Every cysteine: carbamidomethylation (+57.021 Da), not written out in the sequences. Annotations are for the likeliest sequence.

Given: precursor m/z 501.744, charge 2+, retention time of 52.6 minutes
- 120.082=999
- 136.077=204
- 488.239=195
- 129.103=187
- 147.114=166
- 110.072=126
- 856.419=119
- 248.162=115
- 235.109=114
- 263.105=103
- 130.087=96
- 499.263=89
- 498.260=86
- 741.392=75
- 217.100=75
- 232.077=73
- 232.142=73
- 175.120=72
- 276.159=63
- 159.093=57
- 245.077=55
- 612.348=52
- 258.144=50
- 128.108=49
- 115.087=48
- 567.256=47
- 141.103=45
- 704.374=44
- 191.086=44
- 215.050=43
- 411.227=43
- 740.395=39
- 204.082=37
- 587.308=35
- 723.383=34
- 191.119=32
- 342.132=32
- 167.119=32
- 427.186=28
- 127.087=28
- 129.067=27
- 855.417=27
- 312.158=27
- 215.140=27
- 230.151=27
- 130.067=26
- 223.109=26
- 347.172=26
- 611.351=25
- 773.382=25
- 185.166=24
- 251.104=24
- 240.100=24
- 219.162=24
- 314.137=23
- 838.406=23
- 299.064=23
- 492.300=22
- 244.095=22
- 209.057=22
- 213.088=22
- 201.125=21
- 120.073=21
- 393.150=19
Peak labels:
147.114  y1+
248.162  y2+
411.227  y3+
498.260  y4+
611.351  y5+
740.395  y6+
855.417  y7+
263.105  b2+
129.103  y1-H2O+
130.087  y1-NH3+
230.151  y2-H2O+
235.109  a2+
201.125  internal IS
223.109  internal SY-CO
245.077  internal DE
251.104  internal SY
120.082  F immonium
136.077  Y immonium
Leading candidate: FDEISYTK
Match confidence: 99%
Residues whose order the peaks leave open: none

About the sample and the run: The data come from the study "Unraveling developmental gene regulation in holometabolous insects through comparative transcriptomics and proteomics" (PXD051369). Sample species: Bombyx mori. The proteins were cleaved with trypsin. Fragmentation: HCD; instrument: Orbitrap Exploris 480.